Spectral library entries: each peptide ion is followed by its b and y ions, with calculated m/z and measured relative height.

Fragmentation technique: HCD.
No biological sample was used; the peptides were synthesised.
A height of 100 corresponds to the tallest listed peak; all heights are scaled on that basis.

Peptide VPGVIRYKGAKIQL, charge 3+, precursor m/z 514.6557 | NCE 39
721.946|21%[y13²⁺]  673.419|100%[y12²⁺]  644.909|15%[y11²⁺]  641.903|6%[b12²⁺]  629.398|11%[y6]
595.374|15%[y10²⁺]  585.361|25%[b11²⁺]  538.832|9%[y9²⁺]  501.340|11%[y4]  466.302|8%[b5]
373.245|7%[y3]  260.160|36%[y2]  254.150|30%[b3]  197.128|34%[b2]  132.102|29%[y1]

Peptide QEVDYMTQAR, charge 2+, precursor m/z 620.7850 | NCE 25
1112.504|6%[y9]  983.461|86%[y8]  884.393|100%[y7]  769.366|74%[y6]  606.303|88%[y5]
492.234|7%[y8²⁺]  475.262|78%[y4]  385.187|7%[y6²⁺]  374.215|16%[y3]  357.177|17%[b3]
258.108|42%[b2]  246.156|14%[y2]  175.119|18%[y1]

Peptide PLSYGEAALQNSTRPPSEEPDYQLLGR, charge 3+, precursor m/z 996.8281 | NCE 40
1500.733|38%[y13]  1403.680|10%[y12]  1389.670|24%[y25²⁺]  1264.622|24%[y23²⁺]  1171.590|25%[y21²⁺]
1136.072|11%[y20²⁺]  1100.553|17%[y19²⁺]  1090.553|12%[y9]  961.510|44%[y8]  922.961|11%[y16²⁺]
750.870|18%[y13²⁺]  749.430|100%[y6]  702.344|9%[y12²⁺]  458.309|7%[y4]  345.224|12%[y3]
298.176|51%[b3]  232.140|18%[y2]  211.144|59%[b2]  175.119|69%[y1]

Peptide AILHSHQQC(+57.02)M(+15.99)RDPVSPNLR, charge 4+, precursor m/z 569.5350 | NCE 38
920.931|14%[y15²⁺]  897.479|7%[y8]  888.917|65%[b15²⁺]  877.415|16%[y14²⁺]  845.401|47%[b14²⁺]
782.452|100%[y7]  747.340|6%[b12²⁺]  744.856|6%[y12²⁺]  697.671|5%[y17³⁺]  685.399|4%[y6]
659.976|11%[y16³⁺]  592.947|9%[b15³⁺]  586.331|74%[y5]  563.936|5%[b14³⁺]  522.303|3%[b5]
499.299|79%[y4]  498.563|11%[b12³⁺]  402.246|14%[y3]  394.214|3%[b7²⁺]  293.669|3%[y5²⁺]
288.203|11%[y2]  250.153|25%[y4²⁺]  185.128|45%[b2]  175.119|57%[y1]

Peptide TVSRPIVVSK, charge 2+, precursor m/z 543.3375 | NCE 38
939.562|12%[b9]  885.552|17%[y8]  852.530|38%[b8]  753.462|100%[b7]  654.393|49%[b6]
642.419|4%[y6]  444.257|19%[b4]  432.282|5%[y4]  377.235|4%[b7²⁺]  333.213|12%[y3]
327.700|6%[b6²⁺]  271.158|3%[b5²⁺]  234.145|68%[y2]  201.123|21%[b2]  147.113|50%[y1]

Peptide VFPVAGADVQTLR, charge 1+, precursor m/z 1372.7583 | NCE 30
1126.621|6%[y11]  1085.563|4%[b11]  984.515|6%[b10]  930.500|6%[y9]  856.456|8%[b9]
757.388|5%[b8]  731.405|4%[y6]  642.361|3%[b7]  616.378|100%[y5]  517.309|7%[y4]
514.302|3%[b5]  389.251|4%[y3]  288.203|5%[y2]  247.144|4%[b2]  175.119|24%[y1]